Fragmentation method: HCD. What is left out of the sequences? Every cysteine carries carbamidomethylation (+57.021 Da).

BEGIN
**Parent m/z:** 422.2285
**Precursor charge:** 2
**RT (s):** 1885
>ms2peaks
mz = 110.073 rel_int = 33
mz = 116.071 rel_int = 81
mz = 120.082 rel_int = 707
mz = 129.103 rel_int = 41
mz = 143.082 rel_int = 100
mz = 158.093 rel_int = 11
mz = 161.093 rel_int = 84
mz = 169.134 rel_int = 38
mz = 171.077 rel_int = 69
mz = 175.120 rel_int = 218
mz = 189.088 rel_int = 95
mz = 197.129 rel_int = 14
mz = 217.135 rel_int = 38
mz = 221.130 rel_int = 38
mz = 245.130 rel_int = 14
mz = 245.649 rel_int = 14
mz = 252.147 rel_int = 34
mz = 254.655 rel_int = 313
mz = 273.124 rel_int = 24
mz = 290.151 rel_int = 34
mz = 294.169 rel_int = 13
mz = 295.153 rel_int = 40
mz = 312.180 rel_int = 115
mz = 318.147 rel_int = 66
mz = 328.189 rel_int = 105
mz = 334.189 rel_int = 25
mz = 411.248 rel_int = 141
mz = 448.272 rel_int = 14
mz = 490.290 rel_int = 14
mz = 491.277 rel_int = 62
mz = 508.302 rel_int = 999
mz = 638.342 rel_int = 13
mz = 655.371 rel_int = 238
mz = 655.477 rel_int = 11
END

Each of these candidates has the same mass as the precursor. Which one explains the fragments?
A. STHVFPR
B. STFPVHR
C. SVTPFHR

B: STFPVHR. The b and y ion matches total 4 for A, 8 for B and 2 for C.

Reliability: 0.99
Identified fragments: y1 at 175.120, y2 at 312.180, y3 at 411.248, y4 at 508.302, y4^2 at 254.655, y5 at 655.371, y5^2 at 328.189, b2 at 189.088, y1-NH3 at 158.093, y2-H2O at 294.169, y2-NH3 at 295.153, y4-H2O at 490.290, y4-NH3 at 491.277, y5-NH3 at 638.342, b2-H2O at 171.077, b3-H2O at 318.147, a2 at 161.093, internal PV-CO at 169.134, internal PV at 197.129, internal FP-CO at 217.135, internal FP at 245.130, internal PVH at 334.189, imm H at 110.073, imm F at 120.082